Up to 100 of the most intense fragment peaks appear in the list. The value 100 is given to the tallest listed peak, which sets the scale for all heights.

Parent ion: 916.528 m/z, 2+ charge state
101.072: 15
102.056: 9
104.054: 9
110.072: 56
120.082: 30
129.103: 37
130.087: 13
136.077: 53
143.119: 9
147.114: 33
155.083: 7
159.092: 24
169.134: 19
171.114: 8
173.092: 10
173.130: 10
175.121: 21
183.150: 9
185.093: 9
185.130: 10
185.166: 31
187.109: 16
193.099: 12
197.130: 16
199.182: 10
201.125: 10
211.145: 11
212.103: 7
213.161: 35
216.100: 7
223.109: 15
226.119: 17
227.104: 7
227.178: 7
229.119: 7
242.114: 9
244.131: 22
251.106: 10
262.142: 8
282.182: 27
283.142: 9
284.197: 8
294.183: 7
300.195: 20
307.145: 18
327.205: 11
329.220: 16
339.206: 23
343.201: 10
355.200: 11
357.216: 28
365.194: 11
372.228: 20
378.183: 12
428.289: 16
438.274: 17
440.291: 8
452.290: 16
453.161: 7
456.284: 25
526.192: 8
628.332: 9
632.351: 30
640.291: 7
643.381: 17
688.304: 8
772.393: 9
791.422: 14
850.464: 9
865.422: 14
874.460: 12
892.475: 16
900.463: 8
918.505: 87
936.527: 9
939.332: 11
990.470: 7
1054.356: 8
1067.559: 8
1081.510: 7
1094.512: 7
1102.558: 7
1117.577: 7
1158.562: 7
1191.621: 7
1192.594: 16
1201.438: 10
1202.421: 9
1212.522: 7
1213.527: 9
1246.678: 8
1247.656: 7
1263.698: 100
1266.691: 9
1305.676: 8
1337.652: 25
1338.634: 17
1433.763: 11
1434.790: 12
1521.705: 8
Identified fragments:
| m/z | ion |
|---|---|
| 147.114 | y1 |
| 372.228 | y3 |
| 643.381 | y6 |
| 936.527 | y9 |
| 1067.559 | y10 |
| 1263.698 | y12 |
| 632.351 | y12(2+) |
| 213.161 | b2 |
| 300.195 | b3 |
| 456.284 | b5 |
| 129.103 | y1-H2O |
| 130.087 | y1-NH3 |
| 355.200 | y3-NH3 |
| 1246.678 | y12-NH3 |
| 282.182 | b3-H2O |
| 438.274 | b5-H2O |
| 185.166 | a2 |
| 428.289 | a5 |
| 226.119 | int SVG-H2O |
| 244.131 | int SVG |
| 343.201 | int VSVG |
| 357.216 | int SVGI |
| 101.072 | imm Q |
| 104.054 | imm M |
| 110.072 | imm H |
Plausible peptides:
1) IVSVGIPVMGHVGLTPQK: 95%
Elemental formula: C83H142N22O22S
Share of listed intensity explained: 39%
Bond coverage: 9 of 17
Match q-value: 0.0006
Species: Candida albicans

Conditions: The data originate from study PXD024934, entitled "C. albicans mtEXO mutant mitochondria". The sample analysed here came from Candida albicans. The sample: material: isolated mitochondria; extract: FASP trypsin digest. Protease: trypsin. How were the spectra acquired? On LTQ Orbitrap Elite, using HCD.